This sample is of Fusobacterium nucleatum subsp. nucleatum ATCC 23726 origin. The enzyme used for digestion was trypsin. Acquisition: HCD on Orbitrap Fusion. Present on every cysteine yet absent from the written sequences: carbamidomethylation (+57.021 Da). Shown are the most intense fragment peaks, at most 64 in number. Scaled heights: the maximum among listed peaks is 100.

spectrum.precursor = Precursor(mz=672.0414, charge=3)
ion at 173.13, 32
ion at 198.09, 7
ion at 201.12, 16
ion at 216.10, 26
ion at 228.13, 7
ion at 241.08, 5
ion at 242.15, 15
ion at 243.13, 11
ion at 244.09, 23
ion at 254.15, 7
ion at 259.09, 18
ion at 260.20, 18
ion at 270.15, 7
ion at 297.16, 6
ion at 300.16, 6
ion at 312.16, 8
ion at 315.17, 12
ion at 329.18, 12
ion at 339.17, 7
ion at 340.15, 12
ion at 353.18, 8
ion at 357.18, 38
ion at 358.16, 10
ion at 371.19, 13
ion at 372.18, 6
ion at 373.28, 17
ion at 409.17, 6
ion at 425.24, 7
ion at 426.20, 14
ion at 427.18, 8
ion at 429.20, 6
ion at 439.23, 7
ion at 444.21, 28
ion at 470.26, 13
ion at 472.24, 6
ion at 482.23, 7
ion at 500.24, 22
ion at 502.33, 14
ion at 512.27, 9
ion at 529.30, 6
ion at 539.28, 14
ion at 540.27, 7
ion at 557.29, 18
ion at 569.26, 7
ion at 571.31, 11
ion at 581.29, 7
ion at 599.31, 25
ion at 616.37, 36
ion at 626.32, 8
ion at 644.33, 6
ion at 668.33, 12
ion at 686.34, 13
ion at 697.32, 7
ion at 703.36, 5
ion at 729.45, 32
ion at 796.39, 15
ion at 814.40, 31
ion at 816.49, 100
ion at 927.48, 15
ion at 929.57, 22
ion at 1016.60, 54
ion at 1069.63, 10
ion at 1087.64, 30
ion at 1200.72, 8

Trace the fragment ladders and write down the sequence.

A neutral mass of 2013.102 Da follows from the precursor at m/z 672.0414 with charge 3+.

y series, reading in from the C-terminus, initial value water plus a proton (19.018):
y2 260.20: +241.18 = possibly K + L/I
y3 373.28: +113.08 = L/I
y4 502.33: +129.05 = E
y5 616.37: +114.04 = N
y6 729.45: +113.08 = L/I
y7 816.49: +87.04 = S
y8 929.57: +113.08 = L/I
y9 1016.60: +87.03 = S
y10 1087.64: +71.04 = A
y11 1200.72: +113.08 = L/I
Step from the final y ion to the whole peptide (MH+): 813.39 = a stretch of undetermined residues

b ladder (N-terminus first), start = proton (1.007):
b ion 242.15: +241.14 = possibly L/I + Q
b ion 371.19: +129.04 = E
b ion 500.24: +129.05 = E
b ion 599.31: +99.07 = V
b ion 686.34: +87.03 = S
b ion 814.40: +128.06 = Q
b ion 927.48: +113.08 = L/I

Together the steps give [241.14 Da]EEVSQLASLSLNEL[241.18 Da], with each open stretch written as its mass. L stands for leucine or isoleucine, which have the same mass.

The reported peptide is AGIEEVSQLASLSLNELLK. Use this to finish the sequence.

241.14 = AGI (calculated 241.143)
241.18 = LK (calculated 241.179)
Its calculated mass is 2013.099 Da, and the precursor gives 2013.102.

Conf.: 99%
What each peak is: 260.20: y2; 373.28: y3; 502.33: y4; 616.37: y5; 729.45: y6; 816.49: y7; 929.57: y8; 1016.60: y9; 1087.64: y10; 1200.72: y11; 242.15: b3; 371.19: b4; 500.24: b5; 599.31: b6; 686.34: b7; 814.40: b8; 927.48: b9; 1069.63: y10-H2O; 353.18: b4-H2O; 482.23: b5-H2O; 581.29: b6-H2O; 668.33: b7-H2O; 796.39: b8-H2O; 472.24: a5; 571.31: a6; 173.13: SL-CO internal; 198.09: SQ-H2O internal; 201.12: SL internal; 216.10: SQ internal; 228.13: LN internal; 241.08: EE-H2O internal; 243.13: IE internal; 244.09: NE internal; 259.09: EE internal; 297.16: VSQ-H2O internal; 300.16: GIE internal; 315.17: VSQ internal; 329.18: SQL internal; 339.17: LNE-H2O internal; 340.15: EEV-H2O internal; 357.18: LNE internal; 358.16: EEV internal; 372.18: IEE internal; 429.20: GIEE internal; 444.21: EVSQ internal; 470.26: LNEL internal